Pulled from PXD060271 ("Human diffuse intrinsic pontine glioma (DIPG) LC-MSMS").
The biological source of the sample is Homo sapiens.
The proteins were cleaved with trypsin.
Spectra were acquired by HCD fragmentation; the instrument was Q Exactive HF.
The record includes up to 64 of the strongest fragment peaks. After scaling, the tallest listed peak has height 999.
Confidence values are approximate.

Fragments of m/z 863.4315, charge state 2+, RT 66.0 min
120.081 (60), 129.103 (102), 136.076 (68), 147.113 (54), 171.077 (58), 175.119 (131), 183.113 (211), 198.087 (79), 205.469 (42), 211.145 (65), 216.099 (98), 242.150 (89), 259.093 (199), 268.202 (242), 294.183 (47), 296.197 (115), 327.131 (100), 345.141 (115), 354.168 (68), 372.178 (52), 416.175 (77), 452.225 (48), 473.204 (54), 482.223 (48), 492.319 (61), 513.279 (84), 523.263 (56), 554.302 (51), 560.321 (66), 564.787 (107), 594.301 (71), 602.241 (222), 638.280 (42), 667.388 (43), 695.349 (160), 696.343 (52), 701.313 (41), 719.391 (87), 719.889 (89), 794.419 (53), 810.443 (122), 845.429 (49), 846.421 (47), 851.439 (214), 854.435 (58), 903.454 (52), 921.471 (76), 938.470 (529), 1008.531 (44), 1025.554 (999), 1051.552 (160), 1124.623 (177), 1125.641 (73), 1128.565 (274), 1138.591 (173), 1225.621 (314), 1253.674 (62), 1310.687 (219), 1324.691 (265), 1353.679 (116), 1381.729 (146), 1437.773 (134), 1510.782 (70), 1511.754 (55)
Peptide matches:
- [Carbamidomethyl]-ASEAGEVPFNHEILR (0.65)
Peak identities:
| m/z | ion |
|---|---|
| 120.081 | imm(F) |
| 175.119 | y1 |
| 198.087 | b2-H2O |
| 216.099 | b2 |
| 327.131 | b3-H2O |
| 345.141 | b3 |
| 416.175 | b4 |
| 473.204 | b5 |
| 513.279 | y8++ |
| 554.302 | y9-NH3++ |
| 602.241 | b6 |
| 667.388 | y5 |
| 701.313 | b7 |
| 854.435 | precursor-H2O++ |
| 1008.531 | y8-NH3 |
| 1025.554 | y8 |
| 1124.623 | y9 |
| 1253.674 | y10 |
| 1310.687 | y11 |
| 1381.729 | y12 |
| 1510.782 | y13 |